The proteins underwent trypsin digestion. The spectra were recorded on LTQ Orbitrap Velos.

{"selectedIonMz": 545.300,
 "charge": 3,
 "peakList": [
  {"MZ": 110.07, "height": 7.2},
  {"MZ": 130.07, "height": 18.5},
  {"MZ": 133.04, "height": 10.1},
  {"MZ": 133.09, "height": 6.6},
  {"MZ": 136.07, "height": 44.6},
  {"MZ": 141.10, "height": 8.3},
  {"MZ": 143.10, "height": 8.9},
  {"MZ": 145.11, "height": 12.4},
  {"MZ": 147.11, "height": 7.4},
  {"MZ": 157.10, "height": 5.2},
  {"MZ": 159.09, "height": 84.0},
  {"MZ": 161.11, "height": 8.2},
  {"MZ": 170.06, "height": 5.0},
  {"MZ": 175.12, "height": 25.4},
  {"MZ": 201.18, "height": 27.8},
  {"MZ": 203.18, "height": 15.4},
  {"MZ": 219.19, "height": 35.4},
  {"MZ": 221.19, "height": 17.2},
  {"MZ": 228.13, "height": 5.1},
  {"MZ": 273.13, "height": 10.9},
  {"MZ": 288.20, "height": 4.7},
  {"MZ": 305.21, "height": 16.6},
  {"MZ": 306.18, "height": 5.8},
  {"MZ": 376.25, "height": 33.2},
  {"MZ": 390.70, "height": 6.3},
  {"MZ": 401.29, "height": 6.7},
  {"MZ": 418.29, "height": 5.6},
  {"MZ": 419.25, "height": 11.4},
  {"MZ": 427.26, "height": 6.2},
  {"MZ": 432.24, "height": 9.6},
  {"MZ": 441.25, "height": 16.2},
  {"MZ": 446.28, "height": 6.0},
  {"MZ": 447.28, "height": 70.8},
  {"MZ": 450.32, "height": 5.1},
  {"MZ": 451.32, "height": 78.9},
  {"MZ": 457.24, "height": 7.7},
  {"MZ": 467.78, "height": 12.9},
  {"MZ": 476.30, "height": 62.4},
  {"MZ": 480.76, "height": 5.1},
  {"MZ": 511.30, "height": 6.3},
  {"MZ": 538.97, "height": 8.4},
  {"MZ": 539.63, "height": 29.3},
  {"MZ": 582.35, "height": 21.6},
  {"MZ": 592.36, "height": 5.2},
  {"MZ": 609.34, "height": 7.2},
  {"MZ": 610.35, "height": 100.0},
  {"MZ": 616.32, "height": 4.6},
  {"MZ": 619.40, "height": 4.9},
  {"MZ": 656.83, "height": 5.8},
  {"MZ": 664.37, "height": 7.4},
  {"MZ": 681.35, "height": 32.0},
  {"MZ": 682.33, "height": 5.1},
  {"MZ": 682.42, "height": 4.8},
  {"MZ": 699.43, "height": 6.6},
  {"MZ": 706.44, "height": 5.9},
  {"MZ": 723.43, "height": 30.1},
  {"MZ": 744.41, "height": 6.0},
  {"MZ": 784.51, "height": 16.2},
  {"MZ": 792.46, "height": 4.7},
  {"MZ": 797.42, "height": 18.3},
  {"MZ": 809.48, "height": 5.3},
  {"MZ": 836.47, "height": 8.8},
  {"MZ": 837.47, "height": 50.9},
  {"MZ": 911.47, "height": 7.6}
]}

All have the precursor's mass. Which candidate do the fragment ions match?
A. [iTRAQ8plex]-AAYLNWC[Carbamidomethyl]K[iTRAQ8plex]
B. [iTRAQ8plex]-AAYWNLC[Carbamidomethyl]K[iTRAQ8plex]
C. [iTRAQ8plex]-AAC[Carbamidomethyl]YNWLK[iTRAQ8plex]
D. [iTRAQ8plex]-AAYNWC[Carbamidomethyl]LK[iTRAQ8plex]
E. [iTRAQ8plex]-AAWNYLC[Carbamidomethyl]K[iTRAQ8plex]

Candidate A, [iTRAQ8plex]-AAYLNWC[Carbamidomethyl]K[iTRAQ8plex].

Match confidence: almost certain, 99%
Peak assignments:
451.32,y1
306.18,y2++
797.42,y3
911.47,y4
376.25,b1
447.28,b2
610.35,b3
723.43,b4
837.47,b5
390.70,y3-NH3++
582.35,a3
809.48,a5
539.63,precursor-NH3+++
228.13,internal LN
133.04,immonium C(cam)
136.07,immonium Y
159.09,immonium W
305.21,cleaved tag